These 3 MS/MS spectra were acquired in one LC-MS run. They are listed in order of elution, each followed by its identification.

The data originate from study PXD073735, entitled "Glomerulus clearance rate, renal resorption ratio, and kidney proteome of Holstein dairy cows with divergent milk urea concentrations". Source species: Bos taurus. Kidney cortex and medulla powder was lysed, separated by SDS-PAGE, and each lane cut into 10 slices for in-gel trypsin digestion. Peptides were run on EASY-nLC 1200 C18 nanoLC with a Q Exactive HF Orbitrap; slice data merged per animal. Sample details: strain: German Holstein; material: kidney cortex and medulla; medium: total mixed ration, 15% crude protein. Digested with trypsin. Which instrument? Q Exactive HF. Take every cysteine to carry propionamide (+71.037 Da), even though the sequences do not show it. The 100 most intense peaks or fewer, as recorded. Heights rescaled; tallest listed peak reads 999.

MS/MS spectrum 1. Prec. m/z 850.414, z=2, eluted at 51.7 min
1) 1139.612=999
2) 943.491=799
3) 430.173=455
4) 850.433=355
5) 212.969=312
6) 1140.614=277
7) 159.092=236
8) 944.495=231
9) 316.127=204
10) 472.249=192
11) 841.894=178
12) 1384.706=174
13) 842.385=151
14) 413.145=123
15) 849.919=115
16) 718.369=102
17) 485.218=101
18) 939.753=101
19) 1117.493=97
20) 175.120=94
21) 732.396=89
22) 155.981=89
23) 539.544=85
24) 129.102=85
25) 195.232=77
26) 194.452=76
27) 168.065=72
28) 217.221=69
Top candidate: WENMPVPQSLQTNR
Certainty: fairly confident
Assignments: 159.092 = imm W, 175.120 = y(1), 316.127 = b(2), 413.145 = b(3)-NH3, 430.173 = b(3), 472.249 = y(8) 2+, 718.369 = y(6), 841.894 = p-NH3 2+, 943.491 = y(8), 944.495 = y(8) 13C, 1139.612 = y(10), 1140.614 = y(10) 13C, 1384.706 = y(12)

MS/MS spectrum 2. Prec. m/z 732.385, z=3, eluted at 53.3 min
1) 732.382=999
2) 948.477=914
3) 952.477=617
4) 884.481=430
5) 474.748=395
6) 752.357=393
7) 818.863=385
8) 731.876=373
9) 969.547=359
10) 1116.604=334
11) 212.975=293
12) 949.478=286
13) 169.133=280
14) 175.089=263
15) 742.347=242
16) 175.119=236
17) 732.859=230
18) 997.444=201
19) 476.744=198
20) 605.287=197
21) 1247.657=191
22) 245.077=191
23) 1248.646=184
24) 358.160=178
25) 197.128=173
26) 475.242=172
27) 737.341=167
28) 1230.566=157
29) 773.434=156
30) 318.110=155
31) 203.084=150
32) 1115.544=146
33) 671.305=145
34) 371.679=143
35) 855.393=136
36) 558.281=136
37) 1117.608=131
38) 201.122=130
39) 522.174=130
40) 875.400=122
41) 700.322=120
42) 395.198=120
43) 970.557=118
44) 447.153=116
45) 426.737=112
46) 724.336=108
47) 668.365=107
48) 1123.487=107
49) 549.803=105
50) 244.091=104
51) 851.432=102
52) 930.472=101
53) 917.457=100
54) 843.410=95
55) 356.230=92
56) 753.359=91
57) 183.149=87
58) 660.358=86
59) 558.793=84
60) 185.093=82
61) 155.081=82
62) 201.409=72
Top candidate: LPHGPVATPVFMPVGTQATM[+15.9949]K
Certainty: fairly confident
Assignments: 183.149 = a(2), 395.198 = y(3), 426.737 = b(9)-H2O 2+, 474.748 = y(9) 2+, 549.803 = b(11)-H2O 2+, 605.287 = y(11)-NH3 2+, 732.382 = p 3+, 752.357 = y(7), 753.359 = y(7) 13C, 773.434 = b(8), 851.432 = y(8), 884.481 = y(9)-CH4SO, 930.472 = y(9)-H2O, 948.477 = y(9), 949.478 = y(9) 13C, 969.547 = b(10), 970.557 = b(10) 13C, 1116.604 = b(11), 1117.608 = b(11) 13C, 1247.657 = b(12)

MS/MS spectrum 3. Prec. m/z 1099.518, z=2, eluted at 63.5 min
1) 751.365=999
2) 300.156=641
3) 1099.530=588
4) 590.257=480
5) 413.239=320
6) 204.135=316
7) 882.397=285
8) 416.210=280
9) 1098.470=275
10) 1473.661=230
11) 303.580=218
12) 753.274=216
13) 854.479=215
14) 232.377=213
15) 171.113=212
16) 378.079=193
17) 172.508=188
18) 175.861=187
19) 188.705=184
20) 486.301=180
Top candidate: AVEILAQEM[+15.9949]VTDMPSSFEGK
Certainty: fairly confident
Assignments: 171.113 = b(2), 204.135 = y(2), 300.156 = b(3), 413.239 = b(4), 751.365 = y(7), 882.397 = y(8), 1099.530 = p 2+